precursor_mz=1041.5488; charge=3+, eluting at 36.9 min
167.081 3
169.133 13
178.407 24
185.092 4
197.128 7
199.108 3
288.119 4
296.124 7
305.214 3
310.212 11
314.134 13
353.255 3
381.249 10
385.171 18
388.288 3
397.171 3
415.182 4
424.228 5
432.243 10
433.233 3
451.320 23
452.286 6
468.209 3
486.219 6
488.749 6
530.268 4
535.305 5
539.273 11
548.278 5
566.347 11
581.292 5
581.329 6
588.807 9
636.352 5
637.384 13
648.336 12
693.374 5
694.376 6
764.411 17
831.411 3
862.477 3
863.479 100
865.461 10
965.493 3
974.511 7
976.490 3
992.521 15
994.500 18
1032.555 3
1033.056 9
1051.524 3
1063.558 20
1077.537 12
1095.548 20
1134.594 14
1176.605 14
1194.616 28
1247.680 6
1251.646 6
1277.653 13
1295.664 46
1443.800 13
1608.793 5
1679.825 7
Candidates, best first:
- (tmtpro)-TETGATETVTPSEAPVLAAEPEADK(tmtpro) 0.99
Modifications: a TMTpro tag on the N-terminus and a TMTpro tag on K25
Formula: C122[13C]14H222N28[15N]4O50
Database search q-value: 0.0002
From protein: Thioredoxin domain-containing protein 5 (TXNDC5, Q8NBS9)
Residues: 297-321
Protein's organism: Homo sapiens
Assigned peaks:
451.32 → y1 +K(tmtpro)
566.35 → y2 +D
637.38 → y3 +A
863.48 → y5 +PE
432.24 → y5++
992.52 → y6 +E
1063.56 → y7 +A
1134.59 → y8 +A
1247.68 → y9 +L
1443.80 → y11 +PV
535.31 → b2 +(tmtpro)-TE
636.35 → b3 +T
693.37 → b4 +G
764.41 → b5 +A
865.46 → b6 +T
994.50 → b7 +E
1095.55 → b8 +T
1194.62 → b9 +V
1295.66 → b10 +T
1608.79 → b13 +PSE
1679.83 → b14 +A
974.51 → y6-H2O
976.49 → b7-H2O
1077.54 → b8-H2O
1176.61 → b9-H2O
1277.65 → b10-H2O
167.08 → int(PS-H2O)
169.13 → int(PV-CO)
185.09 → int(PS)
197.13 → int(PV)
199.11 → int(TP)
288.12 → int(ETG)
296.12 → int(PSE-H2O)
310.21 → int(PVL)
314.13 → int(PSE)
381.25 → int(APVL)
385.17 → int(PSEA)
415.18 → int(TPSE)
452.29 → int(PVLAA)
581.29 → int(PSEAPV)
581.33 → int(PVLAAE)
305.21 → tag ion

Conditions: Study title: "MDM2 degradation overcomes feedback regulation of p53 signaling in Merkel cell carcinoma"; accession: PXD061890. This sample is of Homo sapiens origin. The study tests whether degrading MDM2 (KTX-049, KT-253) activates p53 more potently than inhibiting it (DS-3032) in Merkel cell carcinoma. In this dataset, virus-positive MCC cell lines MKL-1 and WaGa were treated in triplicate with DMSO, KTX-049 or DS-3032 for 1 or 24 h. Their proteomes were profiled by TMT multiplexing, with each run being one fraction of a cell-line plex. Digestion of the proteins employed trypsin. MS instrument: Orbitrap Fusion Lumos | fragmentation: HCD.